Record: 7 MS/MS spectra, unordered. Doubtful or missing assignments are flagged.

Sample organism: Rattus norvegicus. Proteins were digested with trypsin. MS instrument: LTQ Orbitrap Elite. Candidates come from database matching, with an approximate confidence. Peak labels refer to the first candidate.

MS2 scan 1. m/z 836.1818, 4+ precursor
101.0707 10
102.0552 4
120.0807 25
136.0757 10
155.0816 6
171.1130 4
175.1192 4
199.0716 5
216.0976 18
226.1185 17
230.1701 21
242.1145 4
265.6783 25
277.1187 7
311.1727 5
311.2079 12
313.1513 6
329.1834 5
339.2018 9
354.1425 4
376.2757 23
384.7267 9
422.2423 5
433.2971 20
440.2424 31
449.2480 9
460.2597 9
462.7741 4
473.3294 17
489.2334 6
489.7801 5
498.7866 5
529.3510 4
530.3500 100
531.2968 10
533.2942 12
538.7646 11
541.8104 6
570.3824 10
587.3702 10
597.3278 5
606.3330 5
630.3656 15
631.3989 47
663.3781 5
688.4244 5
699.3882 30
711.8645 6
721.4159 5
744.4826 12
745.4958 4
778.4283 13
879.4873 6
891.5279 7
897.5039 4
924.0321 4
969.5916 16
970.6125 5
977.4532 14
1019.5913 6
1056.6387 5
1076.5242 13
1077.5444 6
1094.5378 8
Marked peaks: 376.2757 y1+; 433.2971 y2+; 530.3500 y3+; 265.6783 y3++; 631.3989 y4+; 744.4826 y5+; 969.5916 y8+; 460.2597 b2+; 531.2968 b3+; 630.3656 b4+; 1094.5378 b8+; 699.3882 b5-H3PO4+; 977.4532 b7-H2O+; 1076.5242 b8-H2O+; 155.0816 PG internal; 171.1130 AV internal; 216.0976 SQ internal; 226.1185 PGA internal; 242.1145 SPG internal; 277.1187 FE internal; 311.1727 SQL-H2O internal; 313.1513 SPGA internal; 329.1834 SQL internal; 339.2018 PGAI internal; 101.0707 imm. Q; 102.0552 imm. E; 120.0807 imm. F; 230.1701 intact tag
Proposed peptide: [+229.1629]-TEAVS[+79.9663]PTVSQLSAVFENSESPGAITPGK[+229.1629]
Match confidence: 90%
Alternatives: -
Taxon: Rattus norvegicus

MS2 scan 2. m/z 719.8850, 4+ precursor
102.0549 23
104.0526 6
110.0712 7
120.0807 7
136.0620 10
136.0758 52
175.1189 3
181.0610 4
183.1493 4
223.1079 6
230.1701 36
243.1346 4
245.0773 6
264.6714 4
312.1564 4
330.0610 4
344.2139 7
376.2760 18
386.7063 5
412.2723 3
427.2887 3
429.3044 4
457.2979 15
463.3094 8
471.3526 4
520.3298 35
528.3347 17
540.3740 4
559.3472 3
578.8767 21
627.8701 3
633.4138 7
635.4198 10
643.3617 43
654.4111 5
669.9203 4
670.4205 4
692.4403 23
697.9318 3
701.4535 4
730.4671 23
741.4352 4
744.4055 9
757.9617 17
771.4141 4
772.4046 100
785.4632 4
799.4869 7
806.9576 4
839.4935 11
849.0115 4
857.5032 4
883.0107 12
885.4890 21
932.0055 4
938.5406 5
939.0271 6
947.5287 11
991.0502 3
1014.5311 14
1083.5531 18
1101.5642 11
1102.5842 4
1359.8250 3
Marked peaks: 376.2760 y1+; 463.3094 y2+; 520.3298 y3+; 633.4138 y4+; 730.4671 y5+; 627.8701 y7++; 741.4352 y9++; 932.0055 y12++; 344.2139 b1+; 457.2979 b2+; 528.3347 b3+; 643.3617 b4+; 772.4046 b5+; 885.4890 b6+; 1014.5311 b7+; 1101.5642 b8+; 799.4869 y6-H3PO4+; 578.8767 y7-H3PO4++; 635.4198 y8-H3PO4++; 692.4403 y9-H3PO4++; 757.9617 y10-H3PO4++; 839.4935 y11-H3PO4++; 883.0107 y12-H3PO4++; 947.5287 y13-H3PO4++; 1083.5531 b8-H2O+; 429.3044 a2+; 744.4055 a5+; 243.1346 EI internal; 245.0773 DE internal; 471.3526 LK[+229.1629] internal; 102.0549 imm. E; 104.0526 imm. M; 136.0758 imm. Y; 230.1701 intact tag
Proposed peptide: [+229.1629]-NLADEIESYMNLK[+229.1629]S[+79.9663]PLGSK[+229.1629]
Match confidence: 99%
Alternatives: -

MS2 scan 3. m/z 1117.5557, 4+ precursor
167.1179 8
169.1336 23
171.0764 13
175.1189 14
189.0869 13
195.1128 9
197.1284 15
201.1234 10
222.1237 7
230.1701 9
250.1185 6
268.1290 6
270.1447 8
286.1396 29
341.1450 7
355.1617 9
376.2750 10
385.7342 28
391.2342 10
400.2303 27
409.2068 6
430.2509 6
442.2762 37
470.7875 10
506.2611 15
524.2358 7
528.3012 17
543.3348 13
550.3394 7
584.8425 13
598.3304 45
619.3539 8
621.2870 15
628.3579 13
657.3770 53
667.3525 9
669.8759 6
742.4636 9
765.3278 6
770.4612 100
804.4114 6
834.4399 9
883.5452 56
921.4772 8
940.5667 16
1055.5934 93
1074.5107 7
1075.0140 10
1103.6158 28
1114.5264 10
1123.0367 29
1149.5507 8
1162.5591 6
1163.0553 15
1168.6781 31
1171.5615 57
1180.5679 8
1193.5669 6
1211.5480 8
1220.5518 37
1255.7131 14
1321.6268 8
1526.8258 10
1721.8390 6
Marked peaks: 175.1189 y1+; 400.2303 y3+; 598.3304 y5+; 765.3278 y6+; 1220.5518 y21++; 430.2509 b2+; 543.3348 b3+; 657.3770 b4+; 770.4612 b5+; 883.5452 b6+; 940.5667 b7+; 1055.5934 b8+; 1168.6781 b9+; 1255.7131 b10+; 667.3525 y6-H3PO4+; 804.4114 y7-H3PO4+; 1193.5669 y11-H3PO4+; 1321.6268 y12-H3PO4+; 1721.8390 y15-H3PO4+; 1074.5107 y19-H3PO4++; 1123.0367 y20-H3PO4++; 1171.5615 y21-H3PO4++; 1211.5480 y21-H2O++; 1526.8258 b13-H2O+; 742.4636 a5+; 167.1179 PP-CO internal; 169.1336 PV-CO internal; 171.0764 ST-H2O internal; 189.0869 ST internal; 195.1128 PP internal; 197.1284 PV internal; 201.1234 IS internal; 286.1396 IGD internal; 391.2342 PVPP internal; 409.2068 PPVD internal; 506.2611 PPPVD internal; 524.2358 PPVDD internal; 621.2870 PPPVDD internal; 230.1701 intact tag; 1075.0140 y19-H3PO4++ iso1
Proposed peptide: [+229.1629]-EALNIIGDISTSTVSTPVPPPVDDTWLQNTSSHS[+79.9663]PTPQR
Match confidence: 98%
Alternatives: -
Taxon: Rattus norvegicus

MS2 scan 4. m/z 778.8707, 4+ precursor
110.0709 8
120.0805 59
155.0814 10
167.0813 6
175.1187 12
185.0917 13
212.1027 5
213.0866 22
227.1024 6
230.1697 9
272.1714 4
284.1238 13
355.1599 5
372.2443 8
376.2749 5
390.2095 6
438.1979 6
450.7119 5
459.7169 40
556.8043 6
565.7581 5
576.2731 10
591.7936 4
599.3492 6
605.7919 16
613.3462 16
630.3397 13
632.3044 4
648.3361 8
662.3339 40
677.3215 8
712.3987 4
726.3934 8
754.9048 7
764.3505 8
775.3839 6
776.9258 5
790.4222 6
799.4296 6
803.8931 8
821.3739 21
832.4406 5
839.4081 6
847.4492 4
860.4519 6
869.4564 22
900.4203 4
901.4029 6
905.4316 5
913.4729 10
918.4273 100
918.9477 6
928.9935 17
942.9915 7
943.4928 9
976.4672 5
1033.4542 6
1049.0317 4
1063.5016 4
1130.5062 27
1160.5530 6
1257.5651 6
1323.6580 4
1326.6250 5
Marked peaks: 175.1187 y1+; 390.2095 y3+; 576.2731 y5+; 677.3215 y6+; 764.3505 y7+; 821.3739 y8+; 918.4273 y9+; 459.7169 y9++; 1033.4542 y10+; 1130.5062 y11+; 565.7581 y11++; 630.3397 b3+; 605.7919 b8++; 1323.6580 b9+; 662.3339 b9++; 775.3839 b11++; 803.8931 b12++; 839.4081 b13++; 900.4203 y9-H2O+; 901.4029 y9-NH3+; 450.7119 y9-H2O++; 913.4729 b6-NH3+; 556.8043 b8-H3PO4++; 613.3462 b9-H3PO4++; 726.3934 b11-H3PO4++; 754.9048 b12-H3PO4++; 790.4222 b13-H3PO4++; 869.4564 b15-H3PO4++; 942.9915 b16-H3PO4++; 1049.0317 b18-H3PO4++; 155.0814 PG internal; 185.0917 PD-CO internal; 213.0866 PD internal; 227.1024 PE internal; 284.1238 PEG internal; 355.1599 PEGA internal; 120.0805 imm. F; 230.1697 intact tag; 943.4928 b16-H3PO4++ iso1
Proposed peptide: [+229.1629]-REDSRGS[+79.9663]LIPEGATGFPDPGSTGENTR
Match confidence: 65%
Alternatives: [+229.1629]-REDS[+79.9663]RGSLIPEGATGFPDPGSTGENTR (prob. 35%)
Taxon: Rattus norvegicus

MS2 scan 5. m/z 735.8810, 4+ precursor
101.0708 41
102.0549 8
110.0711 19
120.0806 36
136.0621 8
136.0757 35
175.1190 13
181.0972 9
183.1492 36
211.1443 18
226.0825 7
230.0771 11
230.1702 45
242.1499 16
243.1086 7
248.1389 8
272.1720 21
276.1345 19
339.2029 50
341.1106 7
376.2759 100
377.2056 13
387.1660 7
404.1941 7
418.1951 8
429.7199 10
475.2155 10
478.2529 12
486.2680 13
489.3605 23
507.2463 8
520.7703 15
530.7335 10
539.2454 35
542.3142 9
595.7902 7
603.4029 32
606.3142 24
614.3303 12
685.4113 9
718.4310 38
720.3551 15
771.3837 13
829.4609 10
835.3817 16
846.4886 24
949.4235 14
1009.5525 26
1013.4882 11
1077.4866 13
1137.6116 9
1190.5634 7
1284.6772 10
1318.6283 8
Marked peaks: 376.2759 y1+; 489.3605 y2+; 603.4029 y3+; 718.4310 y4+; 846.4886 y5+; 1009.5525 y6+; 1137.6116 y7+; 1284.6772 y8+; 377.2056 b1+; 478.2529 b2+; 606.3142 b3+; 720.3551 b4+; 835.3817 b5+; 949.4235 b6+; 1077.4866 b7+; 1190.5634 b8+; 1318.6283 b9+; 829.4609 y5-NH3+; 542.3142 b3-CH4SO+; 771.3837 b5-CH4SO+; 1013.4882 b7-CH4SO+; 183.1492 PI-CO internal; 211.1443 PI internal; 230.0771 ND internal; 242.1499 QL internal; 243.1086 QN internal; 248.1389 QF-CO internal; 276.1345 QF internal; 339.2029 LQP internal; 404.1941 QFQ internal; 486.2680 PIQF internal; 614.3303 PIQFQ internal; 101.0708 imm. Q; 120.0806 imm. F; 136.0757 imm. Y; 230.1702 intact tag
Proposed peptide: [+229.1629]-M[+15.9949]TQNDNQLQPIQFQYQDNIK[+229.1629]
Match confidence: 99%
Alternatives: -
Taxon: Rattus norvegicus

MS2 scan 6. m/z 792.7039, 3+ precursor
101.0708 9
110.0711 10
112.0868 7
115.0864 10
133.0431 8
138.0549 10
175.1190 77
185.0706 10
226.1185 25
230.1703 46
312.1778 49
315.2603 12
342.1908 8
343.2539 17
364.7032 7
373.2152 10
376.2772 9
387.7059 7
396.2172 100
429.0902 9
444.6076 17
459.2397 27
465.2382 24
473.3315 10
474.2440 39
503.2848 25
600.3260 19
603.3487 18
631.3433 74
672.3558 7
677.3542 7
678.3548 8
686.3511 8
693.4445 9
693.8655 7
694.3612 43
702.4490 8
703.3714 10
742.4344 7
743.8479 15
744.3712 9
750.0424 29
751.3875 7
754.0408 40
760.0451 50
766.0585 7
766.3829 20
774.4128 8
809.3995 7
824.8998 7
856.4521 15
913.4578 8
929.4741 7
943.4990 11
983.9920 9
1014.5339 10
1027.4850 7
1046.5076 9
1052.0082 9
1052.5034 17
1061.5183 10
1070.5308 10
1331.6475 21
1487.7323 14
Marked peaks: 175.1190 y1+; 312.1778 y2+; 396.2172 y6++; 343.2539 b1+; 503.2848 b2+; 631.3433 b3+; 856.4521 b5+; 1331.6475 b10+; 677.3542 y5-NH3+; 387.7059 y6-NH3++; 474.2440 y8-H3PO4++; 1052.5034 b17-H3PO4++; 315.2603 a1+; 603.3487 a3+; 760.0451 precursor-H3PO4+++; 226.1185 QP internal; 101.0708 imm. Q; 110.0711 imm. H; 112.0868 imm. R-NH3; 133.0431 imm. C(cam); 230.1703 intact tag
Proposed peptide: [+229.1629]-LC[+57.0215]QPQSATTDSS[+79.9663]PPREHR
Match confidence: 90%
Alternatives: [+229.1629]-LC[+57.0215]QPQSATTDS[+79.9663]SPPREHR (prob. 10%)
Taxon: Rattus norvegicus

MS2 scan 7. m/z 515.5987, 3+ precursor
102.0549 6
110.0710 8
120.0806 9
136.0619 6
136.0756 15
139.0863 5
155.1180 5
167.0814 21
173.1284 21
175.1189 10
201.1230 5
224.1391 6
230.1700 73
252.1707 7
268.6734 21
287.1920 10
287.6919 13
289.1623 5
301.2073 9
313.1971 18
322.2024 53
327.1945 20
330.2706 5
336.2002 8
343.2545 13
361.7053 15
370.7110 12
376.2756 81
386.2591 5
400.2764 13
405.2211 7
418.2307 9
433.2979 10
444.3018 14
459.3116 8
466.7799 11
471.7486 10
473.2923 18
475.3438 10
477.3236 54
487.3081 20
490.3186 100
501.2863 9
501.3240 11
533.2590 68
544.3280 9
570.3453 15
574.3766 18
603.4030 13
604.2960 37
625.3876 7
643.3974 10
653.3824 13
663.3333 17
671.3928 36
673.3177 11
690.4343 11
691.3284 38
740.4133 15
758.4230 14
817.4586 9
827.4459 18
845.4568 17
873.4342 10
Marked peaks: 376.2756 y1+; 477.3236 y2+; 574.3766 y3+; 287.6919 y3++; 287.1920 b1+; 418.2307 b2+; 533.2590 b3+; 604.2960 b4+; 691.3284 b5+; 459.3116 y2-H2O+; 643.3974 y4-H3PO4+; 322.2024 y4-H3PO4++; 673.3177 b5-H2O+; 873.4342 b7-H3PO4+; 663.3333 a5+; 230.1700 intact tag
Proposed peptide: [+229.1629]-GMDASLS[+79.9663]PTK[+229.1629]
Match confidence: 99%
Alternatives: -
Taxon: Rattus norvegicus